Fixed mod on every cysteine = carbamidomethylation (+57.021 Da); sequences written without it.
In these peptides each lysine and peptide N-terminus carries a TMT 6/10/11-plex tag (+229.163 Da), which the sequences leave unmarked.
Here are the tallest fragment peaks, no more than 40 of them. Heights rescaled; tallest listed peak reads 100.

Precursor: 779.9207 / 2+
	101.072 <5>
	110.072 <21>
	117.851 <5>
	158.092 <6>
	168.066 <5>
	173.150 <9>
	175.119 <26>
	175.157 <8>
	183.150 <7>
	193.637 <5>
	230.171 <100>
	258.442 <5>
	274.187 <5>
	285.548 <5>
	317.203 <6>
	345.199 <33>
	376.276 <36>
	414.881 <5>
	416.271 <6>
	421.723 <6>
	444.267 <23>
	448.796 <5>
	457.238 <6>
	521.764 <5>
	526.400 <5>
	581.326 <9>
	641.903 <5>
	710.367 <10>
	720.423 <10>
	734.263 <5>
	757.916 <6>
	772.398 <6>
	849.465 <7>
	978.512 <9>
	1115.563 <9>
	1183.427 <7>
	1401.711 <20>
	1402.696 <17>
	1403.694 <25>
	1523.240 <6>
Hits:
1. DVHEEGTWK 99%
Modifications: only the fixed ones
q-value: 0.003
Measured neutral mass: 1557.827 Da
Order not fixed by the main ion series: G6-W8
Fragment ions: [(110.072, "immonium H"), (230.171, "whole tag"), (317.203, "a1"), (345.199, "b1"), (376.276, "y1"), (416.271, "a2"), (444.267, "b2"), (581.326, "b3"), (710.367, "b4"), (720.423, "y4"), (849.465, "y5"), (978.512, "y6"), (1115.563, "y7")]

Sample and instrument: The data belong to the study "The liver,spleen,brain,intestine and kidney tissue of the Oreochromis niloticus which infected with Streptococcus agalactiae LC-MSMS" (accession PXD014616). The sample analysed here came from Oreochromis niloticus niloticus. Sample details: fraction: 5. The digest was prepared with trypsin. Instrument: Q Exactive (fragmentation by HCD).